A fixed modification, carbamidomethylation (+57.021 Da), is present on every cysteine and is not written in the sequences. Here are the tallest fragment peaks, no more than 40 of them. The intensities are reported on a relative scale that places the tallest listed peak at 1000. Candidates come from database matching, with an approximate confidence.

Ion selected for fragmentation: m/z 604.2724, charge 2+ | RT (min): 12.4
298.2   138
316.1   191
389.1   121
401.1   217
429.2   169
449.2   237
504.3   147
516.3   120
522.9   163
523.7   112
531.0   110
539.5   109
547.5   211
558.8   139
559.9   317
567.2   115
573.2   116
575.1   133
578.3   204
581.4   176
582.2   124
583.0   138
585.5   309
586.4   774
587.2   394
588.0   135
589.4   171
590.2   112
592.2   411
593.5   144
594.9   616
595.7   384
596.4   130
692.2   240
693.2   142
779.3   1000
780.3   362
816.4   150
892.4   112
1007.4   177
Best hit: LSDISNENCR, firm, 99%
Modifications: only the fixed ones
Elemental formula: C46H78N16O20S
Calculated monoisotopic mass: 1206.5299 Da
Matched intensity: 44%
Cleavages seen: 6 of 9
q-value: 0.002
From protein: Transmembrane glycoprotein NMB (Gpnmb, Q99P91)
Specificity: one end was not made by the enzyme
Explained peaks:
b3-H2O 298.2
b3 316.1
a4 401.1
b4 429.2
y3 449.2
y8²⁺ 504.3
b5 516.3
y4 578.3
precursor-H2O²⁺ 594.9
y5 692.2
y5 isotope 693.2
y6 779.3
y6 isotope 780.3
y7 892.4
y8 1007.4

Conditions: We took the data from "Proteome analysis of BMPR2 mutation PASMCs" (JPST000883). The sample was obtained from Mus musculus. The sample: material: pulmonary artery smooth muscle cells; genotype: BMPR2 mutant, PERK conditional knockout; treatment: hypoxia. Digestion protease: trypsin. Which instrument? Orbitrap Fusion ETD. Fragment masses are of low resolution, good to about 0.5 m/z.